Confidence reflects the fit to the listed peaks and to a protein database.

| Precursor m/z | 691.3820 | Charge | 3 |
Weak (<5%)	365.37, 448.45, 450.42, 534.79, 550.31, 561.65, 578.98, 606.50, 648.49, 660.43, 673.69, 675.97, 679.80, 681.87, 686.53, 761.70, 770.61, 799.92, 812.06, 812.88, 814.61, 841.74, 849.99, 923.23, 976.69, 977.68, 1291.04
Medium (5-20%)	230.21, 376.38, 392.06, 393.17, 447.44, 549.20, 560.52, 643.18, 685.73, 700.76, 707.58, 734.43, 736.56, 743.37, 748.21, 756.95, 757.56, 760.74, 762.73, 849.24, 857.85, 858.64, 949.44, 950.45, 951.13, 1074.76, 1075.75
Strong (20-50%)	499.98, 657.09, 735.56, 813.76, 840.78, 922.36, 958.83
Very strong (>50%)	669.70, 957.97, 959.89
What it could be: unknown
Measured neutral mass: 2071.124 Da

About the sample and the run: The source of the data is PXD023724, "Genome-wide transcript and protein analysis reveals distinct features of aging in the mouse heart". Species of origin: Mus musculus. Sample details: strain: Diversity Outbred; material: heart; mixed in run: 10 mice of ages 6, 12 and 18 months, both sexes. Digestion enzyme: trypsin. Fragmentation by CID; spectra measured on Orbitrap Fusion. Fragment m/z values are accurate only to about 0.5.